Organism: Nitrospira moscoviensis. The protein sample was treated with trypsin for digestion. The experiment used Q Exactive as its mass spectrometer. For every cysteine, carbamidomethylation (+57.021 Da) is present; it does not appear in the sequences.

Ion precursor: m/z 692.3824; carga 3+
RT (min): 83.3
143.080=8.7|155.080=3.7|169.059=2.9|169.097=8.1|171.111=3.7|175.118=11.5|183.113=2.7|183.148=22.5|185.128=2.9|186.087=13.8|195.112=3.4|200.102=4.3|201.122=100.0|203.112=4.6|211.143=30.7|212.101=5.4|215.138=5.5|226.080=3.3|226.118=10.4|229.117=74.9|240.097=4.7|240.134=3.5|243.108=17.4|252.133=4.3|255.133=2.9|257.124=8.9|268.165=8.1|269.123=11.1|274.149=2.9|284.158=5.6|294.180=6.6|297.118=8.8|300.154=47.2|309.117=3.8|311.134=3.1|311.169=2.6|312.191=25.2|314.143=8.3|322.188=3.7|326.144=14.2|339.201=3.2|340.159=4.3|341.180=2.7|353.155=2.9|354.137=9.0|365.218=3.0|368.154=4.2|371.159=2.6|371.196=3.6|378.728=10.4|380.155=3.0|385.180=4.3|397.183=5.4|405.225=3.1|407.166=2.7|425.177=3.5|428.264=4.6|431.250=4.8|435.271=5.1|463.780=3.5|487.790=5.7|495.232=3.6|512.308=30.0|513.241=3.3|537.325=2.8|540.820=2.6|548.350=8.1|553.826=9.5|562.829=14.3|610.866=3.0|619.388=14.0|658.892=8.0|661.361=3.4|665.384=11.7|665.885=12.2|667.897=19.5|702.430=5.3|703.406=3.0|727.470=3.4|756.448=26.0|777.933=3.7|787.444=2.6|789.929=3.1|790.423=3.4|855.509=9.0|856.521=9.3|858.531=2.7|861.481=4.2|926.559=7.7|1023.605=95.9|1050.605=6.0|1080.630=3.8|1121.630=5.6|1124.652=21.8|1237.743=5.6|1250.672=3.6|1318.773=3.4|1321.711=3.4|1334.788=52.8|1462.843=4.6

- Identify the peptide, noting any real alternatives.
  DIAAGGQGAPLTPAVHALLFR - 99%

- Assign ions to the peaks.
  {"143.080": "internal AA", "169.097": "internal AP", "171.111": "internal AV", "175.118": "y1", "183.148": "internal PL-CO", "185.128": "internal IA", "186.087": "internal GQ", "200.102": "internal AAG", "201.122": "a2", "211.143": "internal PL", "215.138": "internal LT", "226.118": "internal GAP", "229.117": "b2", "243.108": "internal GGQ", "257.124": "internal QGA", "268.165": "internal PAV", "294.180": "internal PLT-H2O", "300.154": "b3", "312.191": "internal PLT", "314.143": "internal AGGQ", "322.188": "y2", "339.201": "internal GAPL", "371.196": "b4", "378.728": "y6²⁺", "405.225": "internal PAVH", "428.264": "y7²⁺", "435.271": "y3", "463.780": "y8²⁺", "512.308": "y9²⁺", "548.350": "y4", "553.826": "y10-H2O²⁺", "562.829": "y10²⁺", "610.866": "y11-NH3²⁺", "619.388": "y5", "658.892": "y12-H2O²⁺", "667.897": "y12²⁺", "756.448": "y6", "787.444": "y15-NH3²⁺", "855.509": "y7", "926.559": "y8", "1023.605": "y9", "1124.652": "y10", "1237.743": "y11", "1334.788": "y12", "1462.843": "y14"}
Likely co-fragmented peptide: SAQKPHVIIVAGAGPAGLAAAGSLAEAGHEVIILNR [z=5] - y7 856.521, y9 1050.605, y10 1121.630, y11 1250.672, y12 1321.711